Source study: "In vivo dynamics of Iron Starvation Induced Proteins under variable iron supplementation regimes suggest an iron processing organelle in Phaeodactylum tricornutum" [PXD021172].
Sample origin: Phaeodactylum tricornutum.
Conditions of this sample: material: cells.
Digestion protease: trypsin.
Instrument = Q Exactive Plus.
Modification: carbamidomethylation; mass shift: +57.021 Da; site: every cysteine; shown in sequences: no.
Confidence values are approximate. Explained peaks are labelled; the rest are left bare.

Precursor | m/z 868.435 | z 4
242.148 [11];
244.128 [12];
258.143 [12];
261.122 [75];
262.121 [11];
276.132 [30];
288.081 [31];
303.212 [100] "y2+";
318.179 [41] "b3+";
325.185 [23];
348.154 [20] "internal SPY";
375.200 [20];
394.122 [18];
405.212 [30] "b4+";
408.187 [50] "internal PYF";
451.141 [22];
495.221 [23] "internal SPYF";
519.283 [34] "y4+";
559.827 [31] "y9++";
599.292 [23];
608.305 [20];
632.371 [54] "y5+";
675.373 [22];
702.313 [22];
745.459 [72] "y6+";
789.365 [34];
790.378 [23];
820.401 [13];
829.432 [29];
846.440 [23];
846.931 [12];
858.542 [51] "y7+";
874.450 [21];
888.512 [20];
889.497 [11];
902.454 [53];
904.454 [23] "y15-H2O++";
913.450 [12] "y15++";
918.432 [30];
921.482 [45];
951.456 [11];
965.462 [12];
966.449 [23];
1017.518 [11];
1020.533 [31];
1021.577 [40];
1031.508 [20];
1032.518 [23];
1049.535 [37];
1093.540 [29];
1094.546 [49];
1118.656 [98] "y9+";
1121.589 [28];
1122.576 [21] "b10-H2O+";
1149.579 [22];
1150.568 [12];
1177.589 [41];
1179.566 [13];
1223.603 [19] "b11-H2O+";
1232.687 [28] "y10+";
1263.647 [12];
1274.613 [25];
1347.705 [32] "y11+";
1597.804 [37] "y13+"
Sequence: GFISPYFITNTEKM(+15.99)EVSYDNPYILLTDKR
Conf.: very likely
Modifications: oxidation on M14 | Calculated mass: 3469.7116 Da | Matched intensity: 41% | Cleavages seen: 12 of 28 | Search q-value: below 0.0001 | Source protein: Chaperonin GroEL, chloroplastic (groEL, A0T0H6) | Position in protein: 197-225 | Organism: Phaeodactylum tricornutum | Neutral mass: 3469.711 Da | Order taken from the database: G1-I3, P5-M14, E15-V16, S17-Y18, P21-Y22, T26-D27, K28-R29